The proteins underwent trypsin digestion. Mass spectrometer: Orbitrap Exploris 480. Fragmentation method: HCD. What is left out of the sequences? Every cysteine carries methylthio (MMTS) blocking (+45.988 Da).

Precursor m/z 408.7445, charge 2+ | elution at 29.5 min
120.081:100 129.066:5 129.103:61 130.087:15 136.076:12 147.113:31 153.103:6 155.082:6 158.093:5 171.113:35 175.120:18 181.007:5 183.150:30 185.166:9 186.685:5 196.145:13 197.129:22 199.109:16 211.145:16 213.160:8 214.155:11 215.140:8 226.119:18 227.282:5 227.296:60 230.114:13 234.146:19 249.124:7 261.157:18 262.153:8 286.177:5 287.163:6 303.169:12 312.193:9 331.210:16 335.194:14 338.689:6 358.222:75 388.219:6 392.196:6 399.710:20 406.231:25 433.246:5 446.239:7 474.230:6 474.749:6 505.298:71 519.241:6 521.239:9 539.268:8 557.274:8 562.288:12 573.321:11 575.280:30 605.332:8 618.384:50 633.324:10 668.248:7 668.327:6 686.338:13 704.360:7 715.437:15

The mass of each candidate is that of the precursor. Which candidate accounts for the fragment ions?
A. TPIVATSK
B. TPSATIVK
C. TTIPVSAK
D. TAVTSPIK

Choose A, TPIVATSK. Matching the b and y ions to the spectrum gives 10 for A, 5 for B, 3 for C and 3 for D.

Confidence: 0.99
Fragment matches:
m/z 147.113: y1 +K
m/z 234.146: y2 +S
m/z 335.194: y3 +T
m/z 406.231: y4 +A
m/z 505.298: y5 +V
m/z 618.384: y6 +I
m/z 715.437: y7 +P
m/z 358.222: y7^2
m/z 199.109: b2 +TP
m/z 312.193: b3 +I
m/z 129.103: y1-18
m/z 130.087: y1-17
m/z 388.219: y4-18
m/z 171.113: a2